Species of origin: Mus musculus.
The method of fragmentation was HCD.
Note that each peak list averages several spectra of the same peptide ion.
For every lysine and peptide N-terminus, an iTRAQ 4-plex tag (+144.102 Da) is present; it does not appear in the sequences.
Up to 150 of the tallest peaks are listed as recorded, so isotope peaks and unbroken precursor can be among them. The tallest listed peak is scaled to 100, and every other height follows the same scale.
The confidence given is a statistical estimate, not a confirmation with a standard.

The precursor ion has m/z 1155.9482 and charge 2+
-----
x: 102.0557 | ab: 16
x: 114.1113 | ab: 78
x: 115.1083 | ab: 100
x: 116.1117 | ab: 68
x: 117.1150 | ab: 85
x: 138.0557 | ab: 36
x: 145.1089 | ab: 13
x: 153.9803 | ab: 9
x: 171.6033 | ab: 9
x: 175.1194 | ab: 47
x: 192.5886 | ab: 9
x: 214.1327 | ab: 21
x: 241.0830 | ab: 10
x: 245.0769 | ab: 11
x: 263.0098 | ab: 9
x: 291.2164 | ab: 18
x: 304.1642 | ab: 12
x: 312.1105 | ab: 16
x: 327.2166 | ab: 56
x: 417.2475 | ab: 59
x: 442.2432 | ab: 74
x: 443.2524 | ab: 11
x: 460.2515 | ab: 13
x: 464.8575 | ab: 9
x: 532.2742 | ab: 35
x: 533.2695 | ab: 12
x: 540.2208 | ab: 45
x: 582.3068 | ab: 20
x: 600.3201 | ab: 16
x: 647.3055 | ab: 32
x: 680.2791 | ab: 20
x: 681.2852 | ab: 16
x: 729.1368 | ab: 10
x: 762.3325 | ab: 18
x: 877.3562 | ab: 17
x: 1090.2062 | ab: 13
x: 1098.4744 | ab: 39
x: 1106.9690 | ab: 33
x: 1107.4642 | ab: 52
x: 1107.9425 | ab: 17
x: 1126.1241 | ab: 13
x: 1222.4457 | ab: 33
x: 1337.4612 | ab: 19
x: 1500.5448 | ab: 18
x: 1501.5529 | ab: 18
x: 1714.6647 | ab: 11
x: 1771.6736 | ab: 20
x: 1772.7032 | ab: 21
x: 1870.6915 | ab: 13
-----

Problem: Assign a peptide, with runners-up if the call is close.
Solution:
  S[Phospho]LDGTLYDDDDDDDDIER (0.99)

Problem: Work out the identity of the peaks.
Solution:
175.1194	y1
304.1642	y2
417.2475	y3
532.2742	y4
647.3055	y5
762.3325	y6
877.3562	y7
1222.4457	y10
1337.4612	y11
1500.5448	y12
1714.6647	y14
1771.6736	y15
312.1105	b1
540.2208	b3
327.2166	b2-H3PO4
442.2432	b3-H3PO4
600.3201	b5-H3PO4
680.2791	b5-H2O
1106.9690	parent-H3PO4²⁺
102.0557	immonium E
145.1089	intact tag
114.1113	reporter
115.1083	reporter
116.1117	reporter
117.1150	reporter
443.2524	b3-H3PO4 13C
533.2695	y4 13C
681.2852	b5-H2O 13C
1107.4642	parent-H3PO4²⁺ 13C
1501.5529	y12 13C
1772.7032	y15 13C

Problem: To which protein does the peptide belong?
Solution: DENN domain-containing protein 1B (Dennd1b, Q3U1T9), residues 494 to 511.

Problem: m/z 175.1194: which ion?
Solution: m/z: 175.1194 | Ion: y1 | Description: the last residue (R), charge 1+